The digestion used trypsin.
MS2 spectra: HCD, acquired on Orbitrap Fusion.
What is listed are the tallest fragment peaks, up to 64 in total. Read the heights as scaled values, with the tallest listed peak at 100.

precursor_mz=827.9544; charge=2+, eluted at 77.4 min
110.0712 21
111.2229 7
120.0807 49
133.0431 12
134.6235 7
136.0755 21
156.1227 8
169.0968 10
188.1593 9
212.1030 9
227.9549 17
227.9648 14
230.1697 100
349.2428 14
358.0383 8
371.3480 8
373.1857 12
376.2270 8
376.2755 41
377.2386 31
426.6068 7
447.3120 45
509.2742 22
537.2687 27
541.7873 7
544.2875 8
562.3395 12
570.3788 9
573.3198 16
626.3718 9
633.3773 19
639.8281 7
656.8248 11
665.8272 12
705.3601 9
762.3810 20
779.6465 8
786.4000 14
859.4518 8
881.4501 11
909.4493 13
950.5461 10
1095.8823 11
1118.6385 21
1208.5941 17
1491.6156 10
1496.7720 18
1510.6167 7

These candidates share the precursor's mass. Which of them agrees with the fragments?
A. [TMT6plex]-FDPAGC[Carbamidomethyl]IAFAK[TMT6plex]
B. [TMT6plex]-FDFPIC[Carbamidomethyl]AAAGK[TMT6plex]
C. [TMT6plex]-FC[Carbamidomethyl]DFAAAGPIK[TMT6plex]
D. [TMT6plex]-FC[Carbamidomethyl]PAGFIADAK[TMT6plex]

D
b and y ions with a match: 5 for A, 3 for B, 5 for C and 12 for D.

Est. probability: 99%
Peaks accounted for:
imm. F	120.0807
imm. C(cam)	133.0431
int(PA)	169.0968
cleaved tag	230.1697
a1	349.2428
int(PAGF)	373.1857
y1	376.2755
b1	377.2386
y2	447.3120
a2	509.2742
b2	537.2687
y3	562.3395
y4	633.3773
b4	705.3601
b5	762.3810
a6	881.4501
b6	909.4493
y7	950.5461
y9	1118.6385
b9	1208.5941